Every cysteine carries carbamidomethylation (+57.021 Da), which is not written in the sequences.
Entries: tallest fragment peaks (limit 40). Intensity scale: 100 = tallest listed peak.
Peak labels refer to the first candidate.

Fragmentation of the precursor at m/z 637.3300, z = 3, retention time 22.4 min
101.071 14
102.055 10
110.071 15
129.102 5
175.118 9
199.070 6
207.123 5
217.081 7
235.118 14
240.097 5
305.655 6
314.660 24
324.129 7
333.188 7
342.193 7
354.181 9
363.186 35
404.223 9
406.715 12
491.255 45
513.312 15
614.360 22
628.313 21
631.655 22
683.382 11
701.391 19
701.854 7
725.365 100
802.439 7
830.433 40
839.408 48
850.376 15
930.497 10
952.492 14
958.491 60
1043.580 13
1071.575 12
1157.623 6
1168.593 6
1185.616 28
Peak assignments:
y1: 175.118
y4: 404.223
y5: 491.255
y6: 628.313
y6^2: 314.660
y7: 725.365
y7^2: 363.186
y8: 839.408
y9: 952.492
b5: 513.312
b6: 614.360
b7: 701.391
b8: 830.433
b9: 958.491
b10: 1071.575
b11: 1185.616
y6-18^2: 305.655
y7-18^2: 354.181
b7-18: 683.382
b7-18^2: 342.193
b8-18^2: 406.715
b11-17: 1168.593
b13-17^2: 701.854
a8: 802.439
a9: 930.497
a10: 1043.580
a11: 1157.623
parent-17^3: 631.655
SE-18 internal: 199.070
PH-28 internal: 207.123
SE internal: 217.081
PH internal: 235.118
immonium Q: 101.071
immonium E: 102.055
immonium H: 110.071
Proposed peptides:
1. RGLSVTSEQINPHSTGAR (99%)
Formula: C78H132N28O28
Calculated monoisotopic mass: 1908.9766 Da
Precursor mass error: -4.4 ppm
Explained intensity: 95%
Cleavages seen: 11 of 17
Protein: ATPase family AAA domain-containing protein 2B (ATAD2B, Q9ULI0)
Protein positions: 1085-1102
Taxon: Homo sapiens
Measured neutral mass: 1908.968 Da
Order not shown by the fragments: R1-V5, T15-A17

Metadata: The sample derives from Homo sapiens. Recorded for this sample: strain: HEK293; material: cells; extract: total proteome; method: SILAC labelling; fraction: 10. Digest: trypsin. Fragmentation mode: HCD.